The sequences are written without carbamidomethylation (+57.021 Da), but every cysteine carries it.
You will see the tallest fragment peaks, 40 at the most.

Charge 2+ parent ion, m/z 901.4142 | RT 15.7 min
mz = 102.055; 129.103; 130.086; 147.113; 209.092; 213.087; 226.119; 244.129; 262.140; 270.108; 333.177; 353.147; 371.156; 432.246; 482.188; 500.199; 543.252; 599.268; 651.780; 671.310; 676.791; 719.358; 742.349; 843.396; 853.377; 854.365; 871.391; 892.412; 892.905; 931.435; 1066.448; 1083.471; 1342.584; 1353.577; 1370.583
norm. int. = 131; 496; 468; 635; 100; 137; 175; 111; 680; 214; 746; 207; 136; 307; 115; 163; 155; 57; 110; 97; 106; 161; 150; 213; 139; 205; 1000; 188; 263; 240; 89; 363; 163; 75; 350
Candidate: QREEQAEPDGTEVADK (0.99)
Formula: C72H116N22O32
Peak identities:
871.391: b7
333.177: y3
262.140: y2
147.113: y1
129.103: y1-H2O
130.086: y1-NH3
1083.471: b9
1370.583: b12
432.246: y4
892.905: precursor-NH3++
931.435: y9
270.108: PDG internal
843.396: a7
854.365: b7-NH3
892.412: precursor-H2O++
500.199: PDGTE internal
1342.584: a12
719.358: y7
543.252: b4
742.349: b6
853.377: b7-H2O
213.087: PD internal
371.156: PDGT internal
102.055: imm(E)
244.129: y2-H2O
676.791: b12-H2O++
671.310: b5
1066.448: b9-NH3
599.268: PDGTEV internal

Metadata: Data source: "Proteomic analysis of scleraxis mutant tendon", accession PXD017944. The biological material was derived from Mus musculus. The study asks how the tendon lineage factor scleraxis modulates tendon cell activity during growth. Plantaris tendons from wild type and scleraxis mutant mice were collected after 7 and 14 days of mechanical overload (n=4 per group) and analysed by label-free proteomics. The sample: material: plantaris tendon; genotype: scleraxis mutant; treatment: mechanical overload; time: 7 days overload; extract: 4 M guanidine-HCl soluble fraction. The sample was digested using trypsin. The experiment used Q Exactive as its mass spectrometer.